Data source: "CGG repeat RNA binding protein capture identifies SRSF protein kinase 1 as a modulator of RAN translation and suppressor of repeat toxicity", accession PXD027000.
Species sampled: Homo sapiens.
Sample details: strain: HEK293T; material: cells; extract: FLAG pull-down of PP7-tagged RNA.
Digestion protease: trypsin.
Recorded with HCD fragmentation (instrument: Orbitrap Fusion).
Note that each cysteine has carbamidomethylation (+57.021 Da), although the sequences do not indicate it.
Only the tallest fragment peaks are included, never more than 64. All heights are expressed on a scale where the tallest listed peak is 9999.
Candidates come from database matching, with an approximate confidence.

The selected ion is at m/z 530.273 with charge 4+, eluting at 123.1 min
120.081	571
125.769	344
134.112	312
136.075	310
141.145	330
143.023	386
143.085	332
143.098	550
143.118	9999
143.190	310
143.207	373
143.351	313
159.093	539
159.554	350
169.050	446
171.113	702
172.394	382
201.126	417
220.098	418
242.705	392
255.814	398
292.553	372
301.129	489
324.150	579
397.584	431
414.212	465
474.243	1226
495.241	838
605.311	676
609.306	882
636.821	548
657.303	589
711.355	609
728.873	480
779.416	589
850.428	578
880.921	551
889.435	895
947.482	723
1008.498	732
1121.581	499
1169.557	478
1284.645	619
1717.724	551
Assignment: GIGIENIHYLNDGLWHMK(+8.01)
Certainty: high, 90%
Calculated mass: 2117.0608 Da | Intensity explained: 54% | Cleavages seen: 8 of 17 | Stretches of unproven order: G1-I2, G3-I4, E5-I7, N11-D12, G13-L14, W15-K18
Ions assigned: y4 at 609.306, y6 +GL at 779.416, y8 +ND at 1008.498, y9 +L at 1121.581, y10 +Y at 1284.645, y11²⁺ +H at 711.355, y14²⁺ +ENI at 889.435, b2 +GI at 171.113, y14-NH3²⁺ at 880.921, a2 at 143.118, int WH at 324.150, imm. Y at 136.075, imm. W at 159.093